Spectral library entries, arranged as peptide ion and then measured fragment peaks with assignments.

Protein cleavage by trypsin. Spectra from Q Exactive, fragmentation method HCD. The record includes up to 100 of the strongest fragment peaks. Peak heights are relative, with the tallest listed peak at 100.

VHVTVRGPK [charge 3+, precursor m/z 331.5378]
<pre>
120.081 (32.67)
127.087 (4.12)
128.107 (4.75)
129.102 (100.00) = y1-H2O+
130.065 (3.59)
130.086 (17.57) = y1-NH3+
131.081 (15.06)
136.076 (10.83)
138.066 (7.70)
139.086 (3.30)
143.082 (3.35)
143.118 (9.11)
147.113 (19.69) = y1+
156.077 (3.81)
157.109 (6.56)
157.132 (3.93)
158.092 (7.94)
159.076 (5.33)
159.092 (3.06)
164.118 (18.30)
166.061 (30.62)
173.092 (3.00)
173.128 (13.13)
174.992 (9.75)
175.086 (3.70)
175.119 (55.03)
176.989 (19.24)
183.112 (3.07)
183.149 (3.89)
186.123 (3.84)
192.113 (4.36)
195.087 (5.33)
197.103 (3.19)
199.180 (3.44)
201.123 (8.00)
207.112 (3.67)
209.139 (51.37) = a2+
218.785 (3.65)
220.108 (20.34)
221.105 (4.03)
223.155 (3.87)
226.118 (4.72)
226.154 (5.22) = y2-H2O+
235.119 (5.70)
237.134 (53.03) = b2+
239.149 (3.32)
240.133 (4.23)
244.165 (3.29) = y2+
249.099 (5.11)
251.149 (6.00)
253.092 (3.40)
258.157 (5.68)
271.122 (5.15)
272.133 (5.01)
288.148 (3.24)
288.202 (3.05)
297.181 (8.15)
298.515 (11.22) = y8+++
301.187 (6.83) = y3+
311.692 (5.30)
314.131 (4.93)
315.162 (4.09)
322.149 (4.68)
322.191 (8.14)
325.690 (16.03)
329.202 (6.62) = y6++
336.200 (3.72) = b3+
338.180 (6.37) = int HVT
357.224 (7.92) = int TVR
374.211 (3.25)
378.737 (5.60) = y7++
383.220 (6.08)
395.213 (4.08)
409.230 (18.26)
414.246 (4.94) = int TVRG
439.277 (3.28) = y4-H2O+
440.264 (5.15) = y4-NH3+
447.269 (3.18) = y8++
456.295 (5.78) = int VTVR
457.290 (5.88) = y4+
470.245 (5.32)
498.280 (4.34)
511.301 (3.38)
513.314 (5.95)
515.365 (3.20)
524.260 (15.52)
528.323 (3.09)
529.309 (17.08)
537.326 (5.58)
539.327 (3.03) = y5-NH3+
556.356 (13.32) = y5+
598.300 (4.34)
627.387 (3.50)
628.379 (12.16)
639.394 (3.90) = y6-H2O+
640.378 (7.72) = y6-NH3+
657.403 (41.14) = y6+
711.395 (3.14)
739.453 (3.68)
756.472 (10.71) = y7+
</pre>
Reliability: near certain